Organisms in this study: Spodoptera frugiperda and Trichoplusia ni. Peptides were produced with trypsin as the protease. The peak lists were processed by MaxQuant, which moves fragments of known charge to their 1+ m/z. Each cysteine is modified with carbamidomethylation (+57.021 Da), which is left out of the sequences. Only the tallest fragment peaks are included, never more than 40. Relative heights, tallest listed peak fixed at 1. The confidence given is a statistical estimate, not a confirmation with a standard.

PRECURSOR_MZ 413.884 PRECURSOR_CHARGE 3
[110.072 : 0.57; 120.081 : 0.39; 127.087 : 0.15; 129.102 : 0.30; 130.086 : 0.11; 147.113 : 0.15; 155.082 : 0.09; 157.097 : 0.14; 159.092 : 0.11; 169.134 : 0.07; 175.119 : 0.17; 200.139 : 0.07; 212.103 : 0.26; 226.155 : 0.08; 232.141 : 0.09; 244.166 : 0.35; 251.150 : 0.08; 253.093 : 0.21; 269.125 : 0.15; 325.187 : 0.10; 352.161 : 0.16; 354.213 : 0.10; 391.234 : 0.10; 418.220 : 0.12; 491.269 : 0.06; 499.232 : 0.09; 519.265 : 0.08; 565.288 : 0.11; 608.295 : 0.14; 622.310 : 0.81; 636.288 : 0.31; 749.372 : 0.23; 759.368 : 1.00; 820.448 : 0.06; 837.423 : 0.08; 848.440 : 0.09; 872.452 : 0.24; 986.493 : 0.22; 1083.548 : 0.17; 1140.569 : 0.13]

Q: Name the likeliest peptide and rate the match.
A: VGPNLHGFWGR (0.99)

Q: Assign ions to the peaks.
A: y1 (175.119) | y2 (232.141) | y3 (418.220) | y4 (565.288) | y5 (622.310) | y6 (759.368) | y7 (872.452) | y8 (986.493) | y9 (1083.548) | y10 (1140.569) | b2 (157.097) | a2 (129.102) | a3 (226.155) | int(GP-CO) (127.087) | int(GP) (155.082) | int(PN) (212.103) | int(LH) (251.150) | int(GPN) (269.125) | int(PNL) (325.187) | int(PNLHG) (519.265) | imm. H (110.072) | imm. F (120.081) | imm. W (159.092)

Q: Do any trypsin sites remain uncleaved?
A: Count: 0.

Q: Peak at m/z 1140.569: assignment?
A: m/z 1140.569 is y10: the last 10 residues (GPNLHGFWGR), charge 1+.